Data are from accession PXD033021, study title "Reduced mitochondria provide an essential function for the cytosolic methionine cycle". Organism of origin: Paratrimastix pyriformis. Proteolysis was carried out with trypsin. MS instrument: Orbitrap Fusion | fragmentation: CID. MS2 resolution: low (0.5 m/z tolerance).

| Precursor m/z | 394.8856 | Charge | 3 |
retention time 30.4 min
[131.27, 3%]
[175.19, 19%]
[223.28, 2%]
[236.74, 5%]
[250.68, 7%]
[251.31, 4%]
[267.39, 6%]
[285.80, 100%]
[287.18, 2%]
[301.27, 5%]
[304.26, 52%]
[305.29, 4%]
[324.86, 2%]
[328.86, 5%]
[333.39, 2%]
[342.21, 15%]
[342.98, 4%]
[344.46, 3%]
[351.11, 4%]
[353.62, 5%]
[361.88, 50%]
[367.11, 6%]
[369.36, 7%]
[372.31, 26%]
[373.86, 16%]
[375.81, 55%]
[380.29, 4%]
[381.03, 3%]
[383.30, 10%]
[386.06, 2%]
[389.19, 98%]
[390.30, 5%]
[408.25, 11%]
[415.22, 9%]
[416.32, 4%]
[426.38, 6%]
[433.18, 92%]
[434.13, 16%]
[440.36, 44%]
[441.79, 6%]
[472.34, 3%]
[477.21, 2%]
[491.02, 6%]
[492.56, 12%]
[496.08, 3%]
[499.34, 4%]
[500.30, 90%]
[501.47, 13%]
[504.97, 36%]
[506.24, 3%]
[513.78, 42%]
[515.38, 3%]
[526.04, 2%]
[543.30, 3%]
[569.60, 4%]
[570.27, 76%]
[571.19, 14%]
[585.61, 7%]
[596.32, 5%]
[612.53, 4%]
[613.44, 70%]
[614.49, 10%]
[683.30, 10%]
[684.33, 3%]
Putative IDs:
1. [TMT6plex]-AAQLHEER | 0.99
Chemical formula: C47[13C]4H84N15[15N]O16 | Calculated mass: 1181.6356 Da | Error: -0.5 ppm | Intensity explained: 75% | Bond coverage: 7 of 7 | Protein match: Endoplasmic reticulum junction formation protein lunapark (PAPYR_4922, A0ABQ8UP73) | Position in protein: 104-111 | Species: Paratrimastix pyriformis | Neutral mass: 1181.635 Da | Order not fixed by the main ion series: none
Assigned peaks:
mz,ion
175.19,y1
285.80,y4++
287.18,y2-NH3
301.27,b1
304.26,y2
342.21,y5++
372.31,b2
375.81,b5++
389.19,parent-H2O+++
415.22,y3-H2O
433.18,y3
434.13,y3 iso1
440.36,b6++
441.79,y7++
472.34,a3
500.30,b3
501.47,b3 iso1
504.97,b7++
570.27,y4
571.19,y4 iso1
613.44,b4
614.49,b4 iso1
683.30,y5
684.33,y5 iso1